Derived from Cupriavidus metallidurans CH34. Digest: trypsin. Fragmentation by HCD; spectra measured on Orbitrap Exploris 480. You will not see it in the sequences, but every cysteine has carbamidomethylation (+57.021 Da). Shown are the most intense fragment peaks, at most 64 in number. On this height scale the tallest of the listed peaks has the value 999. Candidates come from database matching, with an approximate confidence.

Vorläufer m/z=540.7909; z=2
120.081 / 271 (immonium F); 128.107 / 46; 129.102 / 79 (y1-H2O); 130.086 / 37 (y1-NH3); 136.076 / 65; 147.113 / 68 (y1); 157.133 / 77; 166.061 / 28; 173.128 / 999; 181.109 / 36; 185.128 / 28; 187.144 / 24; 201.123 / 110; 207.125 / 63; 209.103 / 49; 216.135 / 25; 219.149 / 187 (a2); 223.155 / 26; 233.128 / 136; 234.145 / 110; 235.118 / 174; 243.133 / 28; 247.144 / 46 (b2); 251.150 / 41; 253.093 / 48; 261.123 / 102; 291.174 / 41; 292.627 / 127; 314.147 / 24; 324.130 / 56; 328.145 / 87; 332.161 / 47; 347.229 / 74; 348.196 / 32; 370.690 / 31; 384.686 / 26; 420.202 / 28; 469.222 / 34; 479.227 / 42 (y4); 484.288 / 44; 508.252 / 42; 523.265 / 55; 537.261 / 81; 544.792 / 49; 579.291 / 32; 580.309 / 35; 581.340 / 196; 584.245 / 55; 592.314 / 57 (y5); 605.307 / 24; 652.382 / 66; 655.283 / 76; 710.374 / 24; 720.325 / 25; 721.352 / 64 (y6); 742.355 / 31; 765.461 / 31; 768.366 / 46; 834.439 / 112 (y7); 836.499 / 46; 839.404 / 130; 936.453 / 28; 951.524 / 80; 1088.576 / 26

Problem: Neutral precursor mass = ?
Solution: Neutral mass: 1079.567 Da; formula: (m/z − 1.00728) × 2.

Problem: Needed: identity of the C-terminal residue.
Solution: Lysine, i.e. K.

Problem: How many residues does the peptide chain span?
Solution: It has 9 residues.

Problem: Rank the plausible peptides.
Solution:
1) FVLEICATK, 99%

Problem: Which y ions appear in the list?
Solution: y1, y4, y5, y6 and y7.

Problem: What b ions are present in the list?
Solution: b2.

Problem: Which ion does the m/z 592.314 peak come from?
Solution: The peak at m/z 592.314 is the ion y5, which here means the last 5 residues (ICATK), charge 1+.